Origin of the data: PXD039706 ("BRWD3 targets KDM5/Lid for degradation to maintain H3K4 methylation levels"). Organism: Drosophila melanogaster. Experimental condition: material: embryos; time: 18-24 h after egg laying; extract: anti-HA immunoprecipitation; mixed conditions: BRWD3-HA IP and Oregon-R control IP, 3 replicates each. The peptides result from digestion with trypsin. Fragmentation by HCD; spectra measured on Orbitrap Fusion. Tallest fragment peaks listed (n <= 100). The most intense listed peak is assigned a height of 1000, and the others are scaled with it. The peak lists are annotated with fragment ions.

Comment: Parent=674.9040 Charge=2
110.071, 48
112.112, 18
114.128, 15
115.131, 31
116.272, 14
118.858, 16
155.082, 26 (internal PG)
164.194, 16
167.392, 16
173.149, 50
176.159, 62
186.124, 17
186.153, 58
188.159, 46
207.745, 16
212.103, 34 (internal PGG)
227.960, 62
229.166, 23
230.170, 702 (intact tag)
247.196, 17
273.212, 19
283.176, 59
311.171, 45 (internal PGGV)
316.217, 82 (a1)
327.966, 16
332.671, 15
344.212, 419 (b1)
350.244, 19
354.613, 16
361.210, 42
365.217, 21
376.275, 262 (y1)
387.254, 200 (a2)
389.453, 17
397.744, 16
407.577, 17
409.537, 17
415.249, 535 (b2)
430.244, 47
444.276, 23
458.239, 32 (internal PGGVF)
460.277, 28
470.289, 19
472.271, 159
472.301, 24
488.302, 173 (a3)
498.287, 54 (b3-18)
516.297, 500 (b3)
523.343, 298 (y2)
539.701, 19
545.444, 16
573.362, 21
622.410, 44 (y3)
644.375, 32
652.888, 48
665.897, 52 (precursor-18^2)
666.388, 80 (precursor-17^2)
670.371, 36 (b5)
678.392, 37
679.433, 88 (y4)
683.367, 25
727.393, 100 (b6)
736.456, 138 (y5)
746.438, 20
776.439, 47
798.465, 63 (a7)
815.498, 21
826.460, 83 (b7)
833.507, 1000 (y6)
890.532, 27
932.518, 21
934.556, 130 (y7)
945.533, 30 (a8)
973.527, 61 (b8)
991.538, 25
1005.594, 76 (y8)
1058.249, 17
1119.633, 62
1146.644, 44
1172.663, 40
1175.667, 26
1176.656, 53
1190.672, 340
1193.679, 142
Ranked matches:
* [TMT6plex]-NATPGGVFK[TMT6plex] | 99%
Monoisotopic mass: 1347.7916 Da; Explained intensity: 71%; Bond coverage: 8 of 8; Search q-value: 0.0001; Precursor neutral mass: 1347.793 Da